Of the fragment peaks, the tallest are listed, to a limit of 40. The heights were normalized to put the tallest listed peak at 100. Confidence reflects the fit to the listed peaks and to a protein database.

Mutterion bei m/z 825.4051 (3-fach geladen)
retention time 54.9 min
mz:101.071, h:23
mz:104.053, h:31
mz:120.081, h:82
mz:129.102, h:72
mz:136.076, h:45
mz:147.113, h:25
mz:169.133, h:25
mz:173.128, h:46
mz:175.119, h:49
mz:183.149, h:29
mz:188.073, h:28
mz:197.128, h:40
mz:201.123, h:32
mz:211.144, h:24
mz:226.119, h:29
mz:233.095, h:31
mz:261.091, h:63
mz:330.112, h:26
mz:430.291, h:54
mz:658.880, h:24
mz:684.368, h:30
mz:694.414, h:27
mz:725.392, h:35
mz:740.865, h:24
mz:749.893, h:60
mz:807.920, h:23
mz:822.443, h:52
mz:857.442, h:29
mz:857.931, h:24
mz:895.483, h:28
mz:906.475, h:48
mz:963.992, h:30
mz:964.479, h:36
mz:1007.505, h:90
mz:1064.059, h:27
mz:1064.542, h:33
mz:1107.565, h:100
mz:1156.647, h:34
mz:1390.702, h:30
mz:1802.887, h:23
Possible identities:
#1 MESISDVVDEVIQNC[+57.0215]PIDVRR (90%)
PTMs: carbamidomethylation on C15
Mass error: -0.3 ppm
Explained intensity: 41%
Cleavages seen: 8 of 20
Interpreted peaks: 101.071 is imm. Q, 104.053 is imm. M, 175.119 is y1, 233.095 is a2, 261.091 is b2, 330.112 is b3-18, 430.291 is y3, 749.893 is y12^2, 906.475 is y15^2, 963.992 is y16^2, 1007.505 is y17^2, 1064.059 is y18^2, 1107.565 is y19^2

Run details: Sample details: run type: standard. Fragmented using HCD. These are synthetic peptides, not a digest.